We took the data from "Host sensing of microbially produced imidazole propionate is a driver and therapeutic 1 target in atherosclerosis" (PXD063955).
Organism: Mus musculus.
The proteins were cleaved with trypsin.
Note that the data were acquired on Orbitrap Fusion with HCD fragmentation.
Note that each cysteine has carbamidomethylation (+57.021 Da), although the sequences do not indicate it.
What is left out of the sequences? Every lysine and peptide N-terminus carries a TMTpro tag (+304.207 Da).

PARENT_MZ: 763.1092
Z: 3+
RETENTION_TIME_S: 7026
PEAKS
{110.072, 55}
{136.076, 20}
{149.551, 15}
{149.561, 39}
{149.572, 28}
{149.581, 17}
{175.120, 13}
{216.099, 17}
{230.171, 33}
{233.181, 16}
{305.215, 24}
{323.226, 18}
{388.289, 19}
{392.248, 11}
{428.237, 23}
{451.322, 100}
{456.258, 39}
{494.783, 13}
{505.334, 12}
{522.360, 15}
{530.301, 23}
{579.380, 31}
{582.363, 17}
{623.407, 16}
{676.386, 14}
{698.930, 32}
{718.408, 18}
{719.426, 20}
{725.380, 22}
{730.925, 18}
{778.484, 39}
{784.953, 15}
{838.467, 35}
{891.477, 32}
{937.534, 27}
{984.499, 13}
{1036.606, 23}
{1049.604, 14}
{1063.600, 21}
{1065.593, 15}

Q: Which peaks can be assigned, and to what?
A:
ion	m/z
y1 +K	451.322
y2 +M	582.363
y4 +PV	778.484
y7²⁺ +GEK	698.930
y9²⁺ +GN[+0.9840]	784.953
b1 +S	392.248
b2 +L	505.334
b4 +VD	719.426
b6 +GN[+0.9840]	891.477
whole tag	305.215

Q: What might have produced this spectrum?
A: SLVDGN[+0.9840]GEKPVMK
Reliability: 98%
Runners-up: n/a

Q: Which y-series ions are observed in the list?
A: y1, y2, y4, y7 and y9.